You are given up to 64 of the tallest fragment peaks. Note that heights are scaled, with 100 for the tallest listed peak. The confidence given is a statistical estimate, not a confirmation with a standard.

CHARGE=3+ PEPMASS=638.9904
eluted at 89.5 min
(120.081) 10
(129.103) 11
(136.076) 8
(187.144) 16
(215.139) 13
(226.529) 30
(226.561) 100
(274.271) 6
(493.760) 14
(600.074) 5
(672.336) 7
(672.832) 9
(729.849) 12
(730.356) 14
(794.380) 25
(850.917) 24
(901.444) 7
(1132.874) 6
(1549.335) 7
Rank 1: LTLEDLEDSWDRGIPR (90%)
Modifications: none; Theoretical neutral mass: 1913.9483 Da; Matched intensity: 43%; Cleavages seen: 6 of 15; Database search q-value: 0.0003; Precursor neutral mass: 1913.949 Da
Labelled peaks:
a2: 187.144
b2: 215.139
y8++: 493.760
y11++: 672.336
y11++ iso1: 672.832
y12++: 729.849
y12++ iso1: 730.356
y13++: 794.380
y14++: 850.917
y15++: 901.444

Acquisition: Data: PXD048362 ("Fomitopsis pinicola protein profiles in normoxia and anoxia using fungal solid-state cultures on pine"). Sample species: Fomitopsis pinicola. The digestion used trypsin. Instrument: Orbitrap Exploris 480.